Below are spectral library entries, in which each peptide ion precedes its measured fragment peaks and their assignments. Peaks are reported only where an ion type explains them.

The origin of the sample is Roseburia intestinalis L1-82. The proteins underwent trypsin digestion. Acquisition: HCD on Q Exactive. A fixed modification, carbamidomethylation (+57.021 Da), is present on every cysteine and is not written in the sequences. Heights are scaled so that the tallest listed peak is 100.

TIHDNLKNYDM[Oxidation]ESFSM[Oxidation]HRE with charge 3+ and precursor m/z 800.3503
187.144	100	a2
215.139	9	b2
230.077	11	int. DN
250.118	10	int. NY-CO
253.093	44	int. HD
278.113	7	int. NY
304.162	19	y2
334.186	15	b3-H2O
352.197	40	b3
367.135	15	int. HDN
411.681	7	y6²⁺
441.219	19	y3
467.224	13	b4
480.220	21	int. IHDN
524.255	14	y4-CH4SO
561.238	4	y9-CH4SO²⁺
561.739	5	y9-CH4SO²⁺+i
581.271	12	b5
593.237	7	y9²⁺
607.793	4	b10²⁺
611.288	22	y5-CH4SO
666.358	4	a6
675.288	23	y5
694.350	19	b6
728.975	15	y17³⁺
758.356	21	y6-CH4SO
822.353	17	y6
845.391	32	y7-CH4SO
909.386	38	y7
918.475	4	b8-H2O
974.430	12	y8-CH4SO
1038.432	15	y8
1060.961	13	y17-CH4SO²⁺
1092.950	10	y17²⁺
1121.464	15	y9-CH4SO
1185.462	4	y9
1214.567	7	b10
1236.496	4	y10-CH4SO
1300.483	4	y10
Certainty: 0.99

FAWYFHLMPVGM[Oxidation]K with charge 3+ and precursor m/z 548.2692
120.081	100	immonium F
129.102	18	y1-H2O
130.086	5	y1-NH3
136.075	16	immonium Y
147.113	8	y1
159.091	18	immonium W
191.118	22	a2
219.113	9	b2
251.150	3	int. HL
258.123	6	int. AW
285.134	5	int. FH
287.171	4	y3-CH4SO
322.154	8	int. WY-CO
350.150	3	int. WY
351.170	4	y3
398.219	2	int. FHL
432.742	3	y8-CH4SO²⁺
448.199	4	int. YFH
464.739	4	y8²⁺
483.292	10	y5-CH4SO
614.332	6	y6-CH4SO
678.330	4	y6
727.416	4	y7-CH4SO
791.412	4	y7
864.477	3	y8-CH4SO
928.474	2	y8
1011.549	2	y9-CH4SO
Certainty: 0.90
Next best: FAWYFHLM[Oxidation]PVGMK [0.05]

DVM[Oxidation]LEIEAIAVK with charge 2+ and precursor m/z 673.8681
102.055	11	immonium E
104.053	7	immonium M
129.102	31	y1-H2O
130.086	18	y1-NH3
147.113	42	y1
173.092	6	int. EA-CO
185.128	9	int. AI
187.108	100	a2
201.087	8	int. EA
215.103	52	b2
215.139	8	int. LE-CO
233.132	45	int. M[Oxidation]L-CO
243.134	11	int. LE
246.181	20	y2
247.111	6	int. VM[Oxidation]
261.127	29	int. M[Oxidation]L
298.140	16	b3-CH4SO
314.170	15	int. IEA
317.218	37	y3
344.127	9	b3-H2O
362.138	89	b3
385.208	12	int. EAIA
390.169	18	int. M[Oxidation]LE
430.302	11	y4
443.214	13	int. EIEA
475.223	8	b4
501.340	16	y5
630.381	21	y6
641.866	8	parent-CH4SO²⁺
743.465	38	y7
854.500	6	y8-H2O
872.509	43	y8
985.592	31	y9
1068.628	6	y10-CH4SO
Certainty: 0.99

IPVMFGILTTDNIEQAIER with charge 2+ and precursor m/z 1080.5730
169.133	32	int. PV-CO
171.112	8	int. GI
175.119	30	y1
183.149	31	a2
197.128	61	int. PV
211.144	57	b2
215.139	9	int. LT
227.175	5	int. IL
228.134	7	int. NI
243.134	9	int. IE
251.121	7	int. MF-CO
258.108	6	int. EQ
279.116	8	int. MF
292.202	9	b3-H2O
304.161	10	y2
310.212	46	b3
318.181	9	int. FGI
328.168	65	int. PVM
336.137	17	int. MFG
413.258	15	a4
417.245	10	y3
431.266	5	int. FGIL
441.253	33	b4
449.221	12	int. MFGI
475.237	26	int. PVMF
488.283	11	y4
532.259	28	int. PVMFG
560.326	15	a5
588.321	8	b5
616.342	21	y5
645.342	41	b6
730.431	19	a7
745.383	13	y6
758.427	28	b7
871.509	6	b8
972.510	42	y8
1087.536	22	y9
1188.584	39	y10
1271.622	5	y11-H2O
1289.632	97	y11
1384.699	6	y12-H2O
1402.718	100	y12
1515.800	27	y13
1572.823	84	y14
1719.889	50	y15
1850.932	28	y16
1950.005	15	y17
Certainty: 0.99

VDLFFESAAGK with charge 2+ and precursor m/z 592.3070
84.045	6	immonium E-H2O
84.081	12	immonium K-NH3
86.097	100	immonium L/I
102.055	4	immonium E
120.081	39	immonium F
129.102	18	y1-H2O
130.086	5	y1-NH3
147.113	8	y1
186.124	5	y2-H2O
187.108	9	a2
201.123	4	int. DL-CO
204.134	6	y2
215.103	16	b2
229.118	2	int. DL
233.165	12	int. LF-CO
261.160	8	int. LF
275.171	8	y3
295.144	2	int. FF
328.186	7	b3
346.209	3	y4
433.240	8	y5
562.284	5	y6
709.351	16	y7
856.418	7	y8
969.508	4	y9
Certainty: 0.99